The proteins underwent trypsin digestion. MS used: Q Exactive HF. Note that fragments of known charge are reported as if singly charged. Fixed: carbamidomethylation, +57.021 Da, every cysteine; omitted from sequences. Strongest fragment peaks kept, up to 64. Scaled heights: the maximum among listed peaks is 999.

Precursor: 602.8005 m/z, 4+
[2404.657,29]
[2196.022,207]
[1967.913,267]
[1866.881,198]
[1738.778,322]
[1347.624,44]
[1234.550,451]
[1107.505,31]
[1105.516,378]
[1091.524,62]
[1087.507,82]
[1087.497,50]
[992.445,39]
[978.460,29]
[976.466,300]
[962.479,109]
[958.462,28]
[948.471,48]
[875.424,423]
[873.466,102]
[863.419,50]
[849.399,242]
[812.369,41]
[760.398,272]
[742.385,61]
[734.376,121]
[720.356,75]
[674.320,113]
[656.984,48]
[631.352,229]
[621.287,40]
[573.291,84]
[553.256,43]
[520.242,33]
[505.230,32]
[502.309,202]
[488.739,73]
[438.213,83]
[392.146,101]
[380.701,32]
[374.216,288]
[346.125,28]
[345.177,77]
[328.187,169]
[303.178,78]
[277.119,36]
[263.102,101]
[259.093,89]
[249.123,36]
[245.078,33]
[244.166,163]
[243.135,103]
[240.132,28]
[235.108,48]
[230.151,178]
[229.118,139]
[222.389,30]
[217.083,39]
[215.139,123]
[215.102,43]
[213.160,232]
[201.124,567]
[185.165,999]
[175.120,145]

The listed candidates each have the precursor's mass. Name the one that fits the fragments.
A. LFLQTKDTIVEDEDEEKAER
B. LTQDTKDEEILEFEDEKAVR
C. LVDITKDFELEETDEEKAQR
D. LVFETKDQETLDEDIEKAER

Answer C: LVDITKDFELEETDEEKAQR. The number of matched b and y ions is 2 for A, 2 for B, 23 for C and 3 for D.

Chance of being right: 0.99
Fragment matches: 185.165 is a2, 201.124 is internal DI-CO, 1234.550 is y10, 875.424 is y7, 1105.516 is y9, 1738.778 is y14, 976.466 is y8, 374.216 is y3, 760.398 is y6, 1967.913 is y16, 213.160 is b2, 631.352 is y5, 2196.022 is y18, 502.309 is y4, 1866.881 is y15, 230.151 is internal TK, 328.187 is b3, 175.120 is y1, 229.118 is internal DI, 215.139 is internal IT, 674.320 is y11²⁺, 243.135 is internal EL, 392.146 is internal DFE, 263.102 is internal DF, 259.093 is internal EE, 438.213 is y7²⁺, 303.178 is y2, 345.177 is internal TKD, 488.739 is y8²⁺, 742.385 is y6-H2O, 1087.497 is y9-H2O, 235.108 is internal DF-CO, 1347.624 is y11, 553.256 is y9²⁺, 215.102 is internal VD, 812.369 is y13²⁺, 217.083 is internal TD, 277.119 is internal FE, 249.123 is internal FE-CO, 520.242 is internal KDFE, 245.078 is internal DE, 380.701 is y6²⁺, 505.230 is internal DFEL, 346.125 is internal ETD, 958.462 is y8-H2O